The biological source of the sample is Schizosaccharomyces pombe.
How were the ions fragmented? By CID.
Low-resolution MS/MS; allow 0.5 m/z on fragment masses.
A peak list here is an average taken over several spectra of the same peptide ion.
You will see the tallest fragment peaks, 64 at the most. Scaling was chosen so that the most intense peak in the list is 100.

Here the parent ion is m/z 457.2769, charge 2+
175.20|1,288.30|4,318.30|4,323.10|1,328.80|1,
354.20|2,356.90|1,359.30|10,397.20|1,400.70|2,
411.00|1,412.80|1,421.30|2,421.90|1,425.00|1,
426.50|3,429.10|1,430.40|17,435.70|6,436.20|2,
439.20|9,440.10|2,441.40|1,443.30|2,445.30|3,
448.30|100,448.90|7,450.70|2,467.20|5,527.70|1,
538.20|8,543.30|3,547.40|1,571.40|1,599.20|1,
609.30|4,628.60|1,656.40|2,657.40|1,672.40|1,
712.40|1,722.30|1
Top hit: QELLAALR
Certainty: 99%
Alternative assignments: none close
Chemical formula: C40H72N12O12
Intensity explained: 69%
Backbone bonds with an ion: 4 of 7
Order not shown by the fragments: Q1-L3, L7-R8
Marked peaks: 288.30 y2+ +LR, 359.30 y3+ +A, 430.40 y4+ +A, 543.30 y5+ +L, 354.20 b3-NH3+, 467.20 b4-NH3+, 538.20 b5-NH3+, 609.30 b6-NH3+, 448.30 prec-H2O++